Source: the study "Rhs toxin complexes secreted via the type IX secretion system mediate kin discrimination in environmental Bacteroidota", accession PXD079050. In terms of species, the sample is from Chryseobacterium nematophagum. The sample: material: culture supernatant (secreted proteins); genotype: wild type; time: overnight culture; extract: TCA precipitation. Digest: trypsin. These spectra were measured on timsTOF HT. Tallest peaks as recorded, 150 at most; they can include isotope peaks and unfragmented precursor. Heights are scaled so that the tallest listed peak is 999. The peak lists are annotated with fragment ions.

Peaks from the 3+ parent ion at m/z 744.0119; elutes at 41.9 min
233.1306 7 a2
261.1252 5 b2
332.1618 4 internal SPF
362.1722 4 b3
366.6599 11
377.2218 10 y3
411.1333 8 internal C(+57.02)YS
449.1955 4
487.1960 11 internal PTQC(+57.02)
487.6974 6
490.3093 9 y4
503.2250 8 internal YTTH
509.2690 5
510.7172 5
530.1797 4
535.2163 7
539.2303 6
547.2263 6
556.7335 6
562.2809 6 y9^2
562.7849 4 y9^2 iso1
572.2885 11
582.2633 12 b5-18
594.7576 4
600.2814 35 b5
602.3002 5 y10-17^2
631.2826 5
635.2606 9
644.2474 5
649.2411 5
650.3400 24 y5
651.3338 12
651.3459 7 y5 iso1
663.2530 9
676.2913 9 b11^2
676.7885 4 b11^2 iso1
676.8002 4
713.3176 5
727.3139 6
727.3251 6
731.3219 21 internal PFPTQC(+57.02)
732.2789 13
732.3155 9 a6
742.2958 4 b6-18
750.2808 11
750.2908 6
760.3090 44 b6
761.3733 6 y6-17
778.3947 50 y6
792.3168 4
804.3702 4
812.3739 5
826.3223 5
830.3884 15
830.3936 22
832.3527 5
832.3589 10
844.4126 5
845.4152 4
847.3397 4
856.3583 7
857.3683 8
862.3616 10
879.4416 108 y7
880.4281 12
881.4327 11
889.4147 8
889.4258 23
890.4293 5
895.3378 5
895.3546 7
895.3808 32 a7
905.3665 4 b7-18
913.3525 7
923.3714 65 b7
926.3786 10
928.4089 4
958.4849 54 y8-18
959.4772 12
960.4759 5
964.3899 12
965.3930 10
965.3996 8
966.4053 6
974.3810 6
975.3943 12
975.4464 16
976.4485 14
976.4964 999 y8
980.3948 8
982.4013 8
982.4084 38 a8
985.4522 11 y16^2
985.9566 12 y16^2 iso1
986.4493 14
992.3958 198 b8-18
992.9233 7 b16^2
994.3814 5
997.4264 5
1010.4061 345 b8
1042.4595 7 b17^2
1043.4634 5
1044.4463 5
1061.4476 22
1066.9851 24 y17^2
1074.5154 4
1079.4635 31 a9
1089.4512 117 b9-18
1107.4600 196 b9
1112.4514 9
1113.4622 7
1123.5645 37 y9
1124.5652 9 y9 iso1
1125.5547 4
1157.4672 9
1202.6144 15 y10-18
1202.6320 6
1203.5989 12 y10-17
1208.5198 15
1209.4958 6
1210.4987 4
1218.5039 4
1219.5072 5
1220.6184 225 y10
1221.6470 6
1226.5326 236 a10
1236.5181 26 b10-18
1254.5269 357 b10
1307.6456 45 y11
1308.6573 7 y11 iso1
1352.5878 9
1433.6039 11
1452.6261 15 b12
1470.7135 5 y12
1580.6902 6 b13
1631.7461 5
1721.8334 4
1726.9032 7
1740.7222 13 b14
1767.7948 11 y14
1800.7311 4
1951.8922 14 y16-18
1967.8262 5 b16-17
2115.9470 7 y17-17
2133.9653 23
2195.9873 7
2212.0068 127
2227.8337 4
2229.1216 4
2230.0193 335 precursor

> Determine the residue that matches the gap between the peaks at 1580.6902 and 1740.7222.
For a gap of 160.0320, the match is cysteine (C) with carbamidomethylation, with residue mass 160.0306.

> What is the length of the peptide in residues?
A total of 18 residues.

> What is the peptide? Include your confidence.
- PYTTHC(+57.02)YSPFPTQC(+57.02)LMVK [99%]

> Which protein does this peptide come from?
DUF4377 domain-containing protein (D1631_17285, A0A3M7TMP7), residues 107 to 124; the same sequence is also encoded elsewhere (other genes: 1).

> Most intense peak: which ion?
You are looking at y8 at m/z 976.4964, which corresponds to the last 8 residues (PTQCLMVK), charge 1+.

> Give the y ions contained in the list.
y3, y4, y5, y6, y7, y8, y9, y10, y11, y12, y14, y16 and y17.